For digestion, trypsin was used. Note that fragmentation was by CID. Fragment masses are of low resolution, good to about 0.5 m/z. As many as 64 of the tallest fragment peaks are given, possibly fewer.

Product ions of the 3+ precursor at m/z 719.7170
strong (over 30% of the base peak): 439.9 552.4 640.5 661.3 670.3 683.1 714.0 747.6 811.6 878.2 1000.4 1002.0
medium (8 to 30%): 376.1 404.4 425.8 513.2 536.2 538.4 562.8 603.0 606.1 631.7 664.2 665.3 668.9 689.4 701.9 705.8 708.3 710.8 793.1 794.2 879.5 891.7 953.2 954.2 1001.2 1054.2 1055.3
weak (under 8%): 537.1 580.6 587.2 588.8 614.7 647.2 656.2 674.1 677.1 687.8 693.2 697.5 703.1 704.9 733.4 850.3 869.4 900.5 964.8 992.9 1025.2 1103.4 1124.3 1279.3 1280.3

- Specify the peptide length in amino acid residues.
  Peptide length = 12 residues.

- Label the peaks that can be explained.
  376.1 [y1], 536.2 [y2], 664.2 [y3], 793.1 [y4], 953.2 [y5], 1054.2 [y6], 1279.3 [y8], 640.5 [y8²⁺], 587.2 [b1], 404.4 [b3²⁺], 878.2 [b4], 439.9 [b4²⁺], 1103.4 [b6], 552.4 [b6²⁺], 603.0 [b7²⁺], 683.1 [b8²⁺], 747.6 [b9²⁺], 811.6 [b10²⁺], 891.7 [b11²⁺], 647.2 [y3-NH3], 733.4 [b2-NH3], 537.1 [y2 M+1], 665.3 [y3 M+1], 954.2 [y5 M+1], 1055.3 [y6 M+1], 1280.3 [y8 M+1]

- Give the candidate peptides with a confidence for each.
    [+229.1629]-K[+229.1629]YGAPQTC[+57.0215]EQC[+57.0215]K[+229.1629], 0.99

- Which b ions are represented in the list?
  b1, b3, b4, b6, b7, b8, b9, b10 and b11.

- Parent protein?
  Protein FAM76B (Fam76b, Q80XP8), residues 96 to 107.

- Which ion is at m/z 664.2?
  m/z 664.2 corresponds to y3, i.e. the last 3 residues (QCK), charge 1+.

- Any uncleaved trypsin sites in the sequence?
  1 missed, following K1.